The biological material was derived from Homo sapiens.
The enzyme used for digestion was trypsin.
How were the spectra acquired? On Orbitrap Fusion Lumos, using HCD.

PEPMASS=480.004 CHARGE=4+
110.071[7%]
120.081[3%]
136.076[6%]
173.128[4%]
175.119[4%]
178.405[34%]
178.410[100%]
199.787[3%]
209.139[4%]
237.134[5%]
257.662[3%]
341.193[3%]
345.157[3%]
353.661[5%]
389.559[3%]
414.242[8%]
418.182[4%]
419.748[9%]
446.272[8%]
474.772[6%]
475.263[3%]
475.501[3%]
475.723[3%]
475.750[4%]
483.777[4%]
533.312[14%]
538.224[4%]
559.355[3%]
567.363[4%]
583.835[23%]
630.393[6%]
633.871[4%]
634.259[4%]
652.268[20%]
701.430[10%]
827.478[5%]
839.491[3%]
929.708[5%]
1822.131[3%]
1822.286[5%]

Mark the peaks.
175.119 -> y1 | 446.272 -> y4 | 559.355 -> y5 | 630.393 -> y6 | 701.430 -> y7 | 419.748 -> y8++ | 483.777 -> y9++ | 533.312 -> y10++ | 583.835 -> y11++ | 389.559 -> y11+++ | 237.134 -> b2 | 538.224 -> b5 | 652.268 -> b6 | 474.772 -> y9-H2O++ | 475.263 -> y9-NH3++ | 634.259 -> b6-H2O | 418.182 -> b8-NH3++ | 209.139 -> a2 | 475.501 -> parent-H2O++++ | 475.750 -> parent-NH3++++ | 110.071 -> H immonium

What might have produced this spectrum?
HVEDGNVTVQHAALSALR
Confidence in the match: very high

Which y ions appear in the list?
y1, y4, y5, y6, y7, y8, y9, y10 and y11.

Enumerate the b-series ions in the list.
b2, b5 and b6.

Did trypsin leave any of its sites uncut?
It has none.